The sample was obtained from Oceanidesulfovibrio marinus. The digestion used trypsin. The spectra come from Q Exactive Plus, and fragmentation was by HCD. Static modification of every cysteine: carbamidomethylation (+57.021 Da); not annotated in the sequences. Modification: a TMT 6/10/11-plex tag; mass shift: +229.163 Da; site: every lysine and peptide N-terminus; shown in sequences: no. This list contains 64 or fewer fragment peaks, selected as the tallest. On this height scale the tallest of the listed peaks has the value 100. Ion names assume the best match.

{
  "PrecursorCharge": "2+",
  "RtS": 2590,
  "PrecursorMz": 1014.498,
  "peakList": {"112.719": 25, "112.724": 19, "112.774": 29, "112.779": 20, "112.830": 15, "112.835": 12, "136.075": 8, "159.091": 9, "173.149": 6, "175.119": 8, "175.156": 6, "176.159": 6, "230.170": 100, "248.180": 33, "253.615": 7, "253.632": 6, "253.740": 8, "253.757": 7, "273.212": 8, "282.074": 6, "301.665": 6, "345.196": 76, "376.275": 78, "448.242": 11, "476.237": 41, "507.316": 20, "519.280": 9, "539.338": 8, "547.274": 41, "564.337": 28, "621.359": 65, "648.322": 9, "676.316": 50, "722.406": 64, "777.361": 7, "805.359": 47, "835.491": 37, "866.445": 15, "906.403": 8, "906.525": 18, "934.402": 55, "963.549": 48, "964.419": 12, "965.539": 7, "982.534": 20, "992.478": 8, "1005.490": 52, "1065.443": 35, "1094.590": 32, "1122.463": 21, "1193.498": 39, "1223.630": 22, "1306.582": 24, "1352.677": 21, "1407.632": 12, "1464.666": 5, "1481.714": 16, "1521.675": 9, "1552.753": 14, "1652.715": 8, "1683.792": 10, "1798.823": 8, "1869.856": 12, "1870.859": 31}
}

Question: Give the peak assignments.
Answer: 376.28 y1; 507.32 y2; 564.34 y3; 621.36 y4; 722.41 y5; 835.49 y6; 906.53 y7; 963.55 y8; 1094.59 y9; 1223.63 y10; 1352.68 y11; 1481.71 y12; 1552.75 y13; 1683.79 y14; 345.20 b1; 476.24 b2; 547.27 b3; 676.32 b4; 805.36 b5; 934.40 b6; 1065.44 b7; 1122.46 b8; 1193.50 b9; 1306.58 b10; 1407.63 b11; 1464.67 b12; 1521.68 b13; 1652.72 b14; 448.24 a2; 519.28 a3; 648.32 a4; 777.36 a5; 906.40 a6; 1005.49 p-H2O 2+; 230.17 whole tag

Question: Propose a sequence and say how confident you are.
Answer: {"DMAEEEMGALTGGMK": "almost certain"}

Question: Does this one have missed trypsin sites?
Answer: There are none.

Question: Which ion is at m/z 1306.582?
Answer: Peak at m/z 1306.582, assigned b10: the first 10 residues (DMAEEEMGAL), charge 1+.

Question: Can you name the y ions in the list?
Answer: y1, y2, y3, y4, y5, y6, y7, y8, y9, y10, y11, y12, y13 and y14.